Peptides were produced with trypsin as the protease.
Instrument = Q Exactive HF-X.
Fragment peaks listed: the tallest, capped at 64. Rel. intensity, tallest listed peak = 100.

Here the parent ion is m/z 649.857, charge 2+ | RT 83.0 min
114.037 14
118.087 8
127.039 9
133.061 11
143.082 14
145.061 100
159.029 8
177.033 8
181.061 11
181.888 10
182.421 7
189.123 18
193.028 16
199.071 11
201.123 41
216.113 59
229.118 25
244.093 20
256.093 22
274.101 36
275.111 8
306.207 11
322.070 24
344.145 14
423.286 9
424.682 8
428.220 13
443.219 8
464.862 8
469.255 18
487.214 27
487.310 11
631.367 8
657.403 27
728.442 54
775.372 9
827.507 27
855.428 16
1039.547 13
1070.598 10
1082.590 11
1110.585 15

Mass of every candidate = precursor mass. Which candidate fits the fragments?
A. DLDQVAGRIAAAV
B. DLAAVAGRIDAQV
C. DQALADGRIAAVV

A fits best. Matches (b and y ions) = 12 for A, 3 for B and 3 for C.

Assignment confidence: 99%
Fragment assignments:
ion	m/z
y8	728.442
a2	201.123
y9	827.507
y7	657.403
b2	229.118
y2	189.123
b8	855.428
b11	1110.585
b3	344.145
b10	1039.547
b8(2+)	428.220
a11	1082.590
y11	1070.598
y1	118.087